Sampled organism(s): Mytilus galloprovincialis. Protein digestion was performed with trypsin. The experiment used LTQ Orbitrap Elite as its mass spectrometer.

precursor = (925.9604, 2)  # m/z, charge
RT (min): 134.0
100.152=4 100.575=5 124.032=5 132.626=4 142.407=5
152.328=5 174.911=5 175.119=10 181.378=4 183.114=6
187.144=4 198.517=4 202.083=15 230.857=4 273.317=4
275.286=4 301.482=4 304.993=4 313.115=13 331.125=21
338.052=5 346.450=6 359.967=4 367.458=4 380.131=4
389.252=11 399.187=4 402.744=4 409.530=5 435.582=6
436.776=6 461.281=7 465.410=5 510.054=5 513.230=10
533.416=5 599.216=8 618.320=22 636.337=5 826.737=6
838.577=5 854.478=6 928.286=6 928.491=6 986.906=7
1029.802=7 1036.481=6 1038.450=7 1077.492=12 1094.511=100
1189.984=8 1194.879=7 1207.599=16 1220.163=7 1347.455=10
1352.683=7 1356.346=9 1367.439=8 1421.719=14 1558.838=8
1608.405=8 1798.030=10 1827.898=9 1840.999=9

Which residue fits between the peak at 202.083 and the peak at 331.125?
It works out to 129.042, which fits glutamate (E) (residue mass 129.043).

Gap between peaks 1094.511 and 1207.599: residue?
The match is leucine or isoleucine (L/I): gap 113.088, residue mass 113.084.

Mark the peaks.
y1 (175.12), y3 (389.25), y5 (618.32), y9 (1094.51), y10 (1207.60), y12 (1421.72), b2 (202.08), b3 (331.13), y9-NH3 (1077.49), b3-H2O (313.12), b5-H2O (513.23)

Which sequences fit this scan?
{"NSEVTLIPTYDNDTLR": 0.99}

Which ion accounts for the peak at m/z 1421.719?
The peak at m/z 1421.719 comes from y12, that is, the last 12 residues (TLIPTYDNDTLR), charge 1+.